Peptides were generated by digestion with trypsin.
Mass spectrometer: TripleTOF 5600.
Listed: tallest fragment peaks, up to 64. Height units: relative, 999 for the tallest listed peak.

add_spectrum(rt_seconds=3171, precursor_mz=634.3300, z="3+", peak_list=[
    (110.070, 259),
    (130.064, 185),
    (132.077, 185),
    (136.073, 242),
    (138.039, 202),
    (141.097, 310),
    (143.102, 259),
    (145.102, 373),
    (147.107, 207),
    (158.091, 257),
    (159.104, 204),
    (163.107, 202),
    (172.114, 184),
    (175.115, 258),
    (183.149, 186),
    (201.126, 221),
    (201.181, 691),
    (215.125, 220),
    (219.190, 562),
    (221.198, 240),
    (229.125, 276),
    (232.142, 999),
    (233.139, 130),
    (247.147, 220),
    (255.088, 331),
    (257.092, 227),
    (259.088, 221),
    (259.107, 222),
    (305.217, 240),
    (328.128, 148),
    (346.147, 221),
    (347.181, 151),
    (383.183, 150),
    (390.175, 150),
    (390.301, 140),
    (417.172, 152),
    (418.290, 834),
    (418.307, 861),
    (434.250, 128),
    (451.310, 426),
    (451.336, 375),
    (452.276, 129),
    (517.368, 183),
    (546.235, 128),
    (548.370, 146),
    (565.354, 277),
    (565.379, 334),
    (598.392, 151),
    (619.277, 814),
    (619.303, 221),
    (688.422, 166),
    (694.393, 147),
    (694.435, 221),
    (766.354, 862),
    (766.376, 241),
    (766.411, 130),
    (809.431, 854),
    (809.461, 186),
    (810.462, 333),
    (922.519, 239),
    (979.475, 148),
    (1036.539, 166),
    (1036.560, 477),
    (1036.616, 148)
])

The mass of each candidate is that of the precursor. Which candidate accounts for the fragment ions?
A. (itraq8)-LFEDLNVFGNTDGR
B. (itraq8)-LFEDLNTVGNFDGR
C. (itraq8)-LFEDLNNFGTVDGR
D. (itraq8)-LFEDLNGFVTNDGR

A, peptide (itraq8)-LFEDLNVFGNTDGR.

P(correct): 0.99
Marked peaks: y1-NH3 = 158.091, y2 = 232.142, a1 = 390.301, b1 = 418.290, b2 = 565.354, y6 = 619.277, y7 = 766.354, b4 = 809.431, b5 = 922.519, y9 = 979.475, b6 = 1036.560